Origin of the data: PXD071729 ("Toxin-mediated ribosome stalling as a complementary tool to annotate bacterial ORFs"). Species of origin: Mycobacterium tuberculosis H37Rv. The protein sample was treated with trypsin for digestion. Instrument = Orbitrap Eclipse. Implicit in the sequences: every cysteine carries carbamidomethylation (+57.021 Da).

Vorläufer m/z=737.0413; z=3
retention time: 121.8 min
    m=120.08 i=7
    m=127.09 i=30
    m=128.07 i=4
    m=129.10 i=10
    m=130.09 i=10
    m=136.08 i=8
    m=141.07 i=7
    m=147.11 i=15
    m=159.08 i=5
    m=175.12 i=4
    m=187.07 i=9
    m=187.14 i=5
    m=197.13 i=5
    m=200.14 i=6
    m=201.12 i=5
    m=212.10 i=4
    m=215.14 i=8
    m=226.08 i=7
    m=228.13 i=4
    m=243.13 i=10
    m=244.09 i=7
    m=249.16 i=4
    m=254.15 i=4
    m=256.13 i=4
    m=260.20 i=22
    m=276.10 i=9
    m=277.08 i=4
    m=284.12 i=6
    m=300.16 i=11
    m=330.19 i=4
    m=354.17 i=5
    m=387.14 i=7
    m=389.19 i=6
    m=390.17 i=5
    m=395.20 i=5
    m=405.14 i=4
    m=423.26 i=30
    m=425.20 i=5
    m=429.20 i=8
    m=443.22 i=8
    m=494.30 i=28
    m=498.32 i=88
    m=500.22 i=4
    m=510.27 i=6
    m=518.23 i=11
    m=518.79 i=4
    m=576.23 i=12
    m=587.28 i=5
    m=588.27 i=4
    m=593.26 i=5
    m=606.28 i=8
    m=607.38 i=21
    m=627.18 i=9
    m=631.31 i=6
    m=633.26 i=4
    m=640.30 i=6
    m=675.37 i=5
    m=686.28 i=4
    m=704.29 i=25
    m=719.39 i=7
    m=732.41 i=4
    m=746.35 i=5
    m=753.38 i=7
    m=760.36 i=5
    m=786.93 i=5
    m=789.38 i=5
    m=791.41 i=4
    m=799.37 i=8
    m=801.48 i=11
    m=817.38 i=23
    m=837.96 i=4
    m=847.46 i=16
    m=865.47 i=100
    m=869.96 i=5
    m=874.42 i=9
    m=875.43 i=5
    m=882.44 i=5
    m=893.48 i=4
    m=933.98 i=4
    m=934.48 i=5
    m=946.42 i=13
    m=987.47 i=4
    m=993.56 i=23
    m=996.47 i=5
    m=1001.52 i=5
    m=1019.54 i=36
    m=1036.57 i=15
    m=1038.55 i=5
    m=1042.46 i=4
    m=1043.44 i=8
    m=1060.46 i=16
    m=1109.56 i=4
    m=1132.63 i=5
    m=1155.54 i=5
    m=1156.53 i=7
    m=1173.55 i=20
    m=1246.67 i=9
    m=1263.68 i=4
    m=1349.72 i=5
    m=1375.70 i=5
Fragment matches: 865.47 = y7; 1019.54 = y8-NH3; 423.26 = y3; 494.30 = y4; 704.29 = b6; 817.38 = b7; 260.20 = y2; 607.38 = y5; 1173.55 = b10; 847.46 = y7-H2O; 1060.46 = b9; 1036.57 = y8; 147.11 = y1; 946.42 = b8; 576.23 = b5; 300.16 = b3; 518.23 = LEM(+15.99)Q internal; 130.09 = y1-NH3; 129.10 = y1-H2O; 243.13 = LE internal; 276.10 = M(+15.99)Q internal; 187.07 = b2; 1246.67 = y10-NH3; 429.20 = b4; 215.14 = LE-CO internal; 443.22 = EELA internal; 799.37 = b7-H2O; 136.08 = imm Y; 1043.44 = b9-NH3; 387.14 = EM(+15.99)Q-H2O internal; 719.39 = y6-NH3; 753.38 = b7-CH4SO; 1156.53 = b10-NH3; 244.09 = EN internal; 226.08 = EN-H2O internal; 510.27 = y8-NH3++; 200.14 = NL-CO internal; 389.19 = M(+15.99)QI internal; 640.30 = b6-CH4SO; 1132.63 = y9-NH3; 789.38 = a7; 159.08 = a2; 996.47 = b9-CH4SO; 1155.54 = b10-H2O; 882.44 = y14-NH3++; 1375.70 = y11-NH3; 1109.56 = b10-CH4SO; 686.28 = b6-H2O; 228.13 = NL internal; 1042.46 = b9-H2O; 405.14 = EM(+15.99)Q internal; 277.08 = EM(+15.99) internal; 518.79 = y8++
Putative peptide: ADLEM(+15.99)QIENLK(+43.01)EELAYLK (90%)
Precursor error: +1.7 ppm
Matched intensity: 64%
Bonds covered: 15 of 17
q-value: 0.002
Protein: Keratin, type I cytoskeletal 17 (KRT17, Q04695)
Measured neutral mass: 2208.102 Da
Stretches of unproven order: A1-D2